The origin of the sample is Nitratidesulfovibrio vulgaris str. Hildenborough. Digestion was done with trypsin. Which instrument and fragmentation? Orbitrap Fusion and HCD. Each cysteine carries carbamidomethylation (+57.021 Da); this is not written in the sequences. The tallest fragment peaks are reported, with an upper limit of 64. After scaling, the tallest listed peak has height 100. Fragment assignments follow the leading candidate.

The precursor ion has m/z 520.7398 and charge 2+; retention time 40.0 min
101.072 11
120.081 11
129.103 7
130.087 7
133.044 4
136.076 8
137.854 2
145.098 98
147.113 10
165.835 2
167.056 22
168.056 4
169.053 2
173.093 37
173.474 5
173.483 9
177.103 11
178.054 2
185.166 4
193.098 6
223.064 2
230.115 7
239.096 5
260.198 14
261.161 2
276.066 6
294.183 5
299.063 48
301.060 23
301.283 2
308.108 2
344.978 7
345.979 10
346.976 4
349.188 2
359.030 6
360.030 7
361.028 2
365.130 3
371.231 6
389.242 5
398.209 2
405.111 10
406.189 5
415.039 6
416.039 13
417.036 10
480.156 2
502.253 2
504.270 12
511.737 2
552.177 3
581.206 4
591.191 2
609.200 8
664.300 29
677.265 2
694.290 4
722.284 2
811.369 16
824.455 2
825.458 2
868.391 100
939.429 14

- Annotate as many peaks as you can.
  y7 868.391
a2 145.098
b2 173.093
y5 664.300
y6 811.369
y2 260.198
y8 939.429
y4 504.270
immonium F 120.081
CDE internal 405.111
y1 147.113
y1-NH3 130.087
y1-H2O 129.103
b3 230.115
CD internal 276.066
y3-H2O 371.231
y3 389.242
y6++ 406.189
immonium C(cam) 133.044
FCDE internal 552.177
GFC internal 365.130
precursor-H2O++ 511.737
GFCD internal 480.156
FC internal 308.108

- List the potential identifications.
  TAGFCDELK [confident]

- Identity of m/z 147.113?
  The ion at m/z 147.113 is y1, corresponding to the last residue (K), charge 1+.

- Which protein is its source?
  Glycerol kinase (glpK, Q726H4), residues 107 to 115.

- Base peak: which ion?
  What appears at m/z 868.391 is y7, namely the last 7 residues (GFCDELK), charge 1+.